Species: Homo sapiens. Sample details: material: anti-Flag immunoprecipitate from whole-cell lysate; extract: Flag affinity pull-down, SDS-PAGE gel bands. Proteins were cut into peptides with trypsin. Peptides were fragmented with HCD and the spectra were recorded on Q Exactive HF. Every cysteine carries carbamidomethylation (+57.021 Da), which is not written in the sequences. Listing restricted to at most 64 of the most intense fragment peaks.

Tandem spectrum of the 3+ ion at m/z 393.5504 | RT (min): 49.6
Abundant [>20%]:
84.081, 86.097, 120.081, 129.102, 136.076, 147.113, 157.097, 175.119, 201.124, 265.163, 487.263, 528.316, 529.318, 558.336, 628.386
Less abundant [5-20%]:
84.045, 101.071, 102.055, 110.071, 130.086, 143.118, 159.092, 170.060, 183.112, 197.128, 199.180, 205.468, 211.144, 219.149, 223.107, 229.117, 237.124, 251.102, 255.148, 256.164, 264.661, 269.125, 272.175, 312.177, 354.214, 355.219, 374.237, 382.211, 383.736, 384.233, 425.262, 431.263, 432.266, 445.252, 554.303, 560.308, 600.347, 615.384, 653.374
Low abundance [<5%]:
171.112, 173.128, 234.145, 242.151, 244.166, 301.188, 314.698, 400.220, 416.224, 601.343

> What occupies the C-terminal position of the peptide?
Arginine, R.

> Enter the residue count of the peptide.
Number of residues: 9.

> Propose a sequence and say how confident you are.
* KFSYVELHR - 90%

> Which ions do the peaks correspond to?
84.045 imm(E-18), 84.081 imm(K-17), 86.097 imm(L/I), 102.055 imm(E), 110.071 imm(H), 120.081 imm(F), 136.076 imm(Y), 175.119 y1, 312.177 y2, 425.262 y3, 554.303 y4, 653.374 y5